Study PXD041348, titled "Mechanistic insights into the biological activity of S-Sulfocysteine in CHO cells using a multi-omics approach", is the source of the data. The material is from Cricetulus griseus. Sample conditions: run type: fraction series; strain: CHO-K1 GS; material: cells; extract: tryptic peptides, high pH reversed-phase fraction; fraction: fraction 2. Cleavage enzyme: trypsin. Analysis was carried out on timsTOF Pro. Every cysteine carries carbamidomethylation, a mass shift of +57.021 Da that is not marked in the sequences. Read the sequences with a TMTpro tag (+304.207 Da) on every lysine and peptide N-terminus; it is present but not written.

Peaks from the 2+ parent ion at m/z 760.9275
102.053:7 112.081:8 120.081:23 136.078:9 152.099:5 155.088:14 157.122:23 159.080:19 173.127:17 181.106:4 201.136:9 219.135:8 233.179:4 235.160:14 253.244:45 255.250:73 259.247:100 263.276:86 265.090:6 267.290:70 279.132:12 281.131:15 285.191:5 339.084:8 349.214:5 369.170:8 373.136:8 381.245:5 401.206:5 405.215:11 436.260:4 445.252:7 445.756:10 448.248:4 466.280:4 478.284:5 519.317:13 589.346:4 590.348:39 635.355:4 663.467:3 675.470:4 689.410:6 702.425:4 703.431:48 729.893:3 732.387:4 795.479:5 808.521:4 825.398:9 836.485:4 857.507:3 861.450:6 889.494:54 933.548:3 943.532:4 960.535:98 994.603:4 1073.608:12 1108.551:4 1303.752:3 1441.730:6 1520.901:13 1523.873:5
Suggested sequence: VDALGEALQTTV - firm, 99%
Elemental formula: C60[13C]7H114N14[15N]2O23 | Mass error: -0.9 ppm | Observed mass: 1519.840 Da | Cleavage: one end was not made by the enzyme | Order not shown by the fragments: V1-D2, G5-E6, Q9-T10, T11-V12
Assignments: 219.14 (y2), 448.25 (y4), 519.32 (b2), 590.35 (b3), 703.43 (b4), 889.49 (b6), 960.54 (b7), 1073.61 (b8)